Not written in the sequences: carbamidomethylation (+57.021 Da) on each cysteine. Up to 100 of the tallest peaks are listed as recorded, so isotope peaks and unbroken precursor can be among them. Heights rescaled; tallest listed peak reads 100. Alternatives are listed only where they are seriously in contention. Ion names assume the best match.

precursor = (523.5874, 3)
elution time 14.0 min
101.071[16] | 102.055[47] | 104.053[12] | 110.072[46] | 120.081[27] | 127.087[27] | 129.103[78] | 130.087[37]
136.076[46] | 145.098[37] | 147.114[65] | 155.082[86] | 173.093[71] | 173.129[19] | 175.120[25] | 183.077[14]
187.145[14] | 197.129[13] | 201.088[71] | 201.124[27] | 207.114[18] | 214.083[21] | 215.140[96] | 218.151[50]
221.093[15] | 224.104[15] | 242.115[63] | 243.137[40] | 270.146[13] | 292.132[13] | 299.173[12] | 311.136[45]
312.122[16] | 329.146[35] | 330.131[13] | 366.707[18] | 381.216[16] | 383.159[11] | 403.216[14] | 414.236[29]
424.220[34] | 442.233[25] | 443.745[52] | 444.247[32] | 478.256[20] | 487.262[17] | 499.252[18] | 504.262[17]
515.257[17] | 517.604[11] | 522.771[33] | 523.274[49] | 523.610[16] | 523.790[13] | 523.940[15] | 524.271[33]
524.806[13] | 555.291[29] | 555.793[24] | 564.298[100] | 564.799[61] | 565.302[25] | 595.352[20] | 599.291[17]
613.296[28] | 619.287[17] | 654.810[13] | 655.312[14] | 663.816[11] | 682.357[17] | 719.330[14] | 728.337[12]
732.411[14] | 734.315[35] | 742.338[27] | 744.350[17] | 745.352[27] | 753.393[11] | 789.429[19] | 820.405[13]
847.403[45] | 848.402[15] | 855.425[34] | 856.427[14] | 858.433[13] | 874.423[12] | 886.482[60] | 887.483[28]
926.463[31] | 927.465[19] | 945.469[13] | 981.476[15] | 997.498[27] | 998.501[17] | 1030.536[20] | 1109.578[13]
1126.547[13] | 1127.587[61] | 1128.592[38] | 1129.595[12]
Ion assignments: 147.114 -> y(1) +K; 218.151 -> y(2) +A; 613.296 -> y(5) +HEE; 742.338 -> y(6) +E; 855.425 -> y(7) +L; 926.463 -> y(8) +A; 997.498 -> y(9) +A; 499.252 -> y(9)²⁺; 1126.547 -> y(10) +E; 599.291 -> y(11)²⁺ +A; 663.816 -> y(12)²⁺ +E; 728.337 -> y(13)²⁺ +E; 243.137 -> b(2) +LE; 129.103 -> y(1)-H2O; 130.087 -> y(1)-NH3; 201.124 -> y(2)-NH3; 654.810 -> y(12)-H2O²⁺; 719.330 -> y(13)-H2O²⁺; 215.140 -> a(2); 312.122 -> internal EEA-H2O; 330.131 -> internal EEA; 102.055 -> immonium E; 110.072 -> immonium H; 655.312 -> y(12)-H2O²⁺+i; 856.427 -> y(7)+i; 927.465 -> y(8)+i; 998.501 -> y(9)+i
Proposed peptide: LEEAEAALEHEEAK
Match probability: 0.99
Mods: none; Formula: C66H105N17O27; Calculated monoisotopic mass: 1567.7366 Da; Mass error: +2.4 ppm; Cleavages seen: 11 of 13; Specificity: one end was not made by the enzyme; Order taken from the database: H10-E12

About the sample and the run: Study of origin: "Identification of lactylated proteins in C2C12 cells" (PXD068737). This sample is of Mus musculus origin. Conditions of this sample: strain: C2C12; material: cells; treatment: lactate; dose: 50 mM; extract: anti-lactyl-lysine immunoprecipitation. Proteins were digested with trypsin. Precursors were fragmented using HCD; instrument: Orbitrap Exploris 480.